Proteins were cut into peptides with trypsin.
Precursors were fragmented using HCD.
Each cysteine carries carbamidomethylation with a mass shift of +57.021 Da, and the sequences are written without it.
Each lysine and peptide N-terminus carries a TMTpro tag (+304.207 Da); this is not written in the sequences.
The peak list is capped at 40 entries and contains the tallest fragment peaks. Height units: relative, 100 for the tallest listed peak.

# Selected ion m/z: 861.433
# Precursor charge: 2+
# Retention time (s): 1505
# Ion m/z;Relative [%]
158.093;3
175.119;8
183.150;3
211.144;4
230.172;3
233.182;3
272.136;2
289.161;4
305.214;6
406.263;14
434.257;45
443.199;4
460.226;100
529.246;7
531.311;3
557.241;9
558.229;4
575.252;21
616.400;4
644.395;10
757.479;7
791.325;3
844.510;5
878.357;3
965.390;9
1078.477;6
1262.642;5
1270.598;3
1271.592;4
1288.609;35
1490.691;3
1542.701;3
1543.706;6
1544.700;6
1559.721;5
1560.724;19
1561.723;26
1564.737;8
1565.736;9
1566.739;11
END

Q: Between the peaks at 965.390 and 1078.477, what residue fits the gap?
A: The residue matching the gap of 113.087 is leucine or isoleucine (L/I), residue mass 113.084.

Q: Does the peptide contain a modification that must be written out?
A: Yes, it bears deamidation on N9.

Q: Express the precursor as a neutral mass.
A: The expression (m/z − 1.00728) × 2 evaluates to 1720.851 Da.

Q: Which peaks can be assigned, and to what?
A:
m/z 175.12: y1 +R
m/z 289.16: y3 +GG
m/z 460.23: y5 +GN
m/z 575.25: y6 +N(deam)
m/z 791.33: y8 +SE
m/z 878.36: y9 +S
m/z 965.39: y10 +S
m/z 1078.48: y11 +L
m/z 1288.61: y13 +PL
m/z 434.26: b1 +E
m/z 531.31: b2 +P
m/z 644.40: b3 +L
m/z 757.48: b4 +L
m/z 844.51: b5 +S
m/z 1262.64: b9
m/z 158.09: y1-NH3
m/z 272.14: y3-NH3
m/z 443.20: y5-NH3
m/z 558.23: y6-NH3
m/z 1270.60: y13-H2O
m/z 1271.59: y13-NH3
m/z 406.26: a1
m/z 616.40: a3
m/z 183.15: internal PL-CO
m/z 211.14: internal PL
m/z 305.21: cleaved tag

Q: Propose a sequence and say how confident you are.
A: EPLLSSSEN(deam)GNGGR, almost certain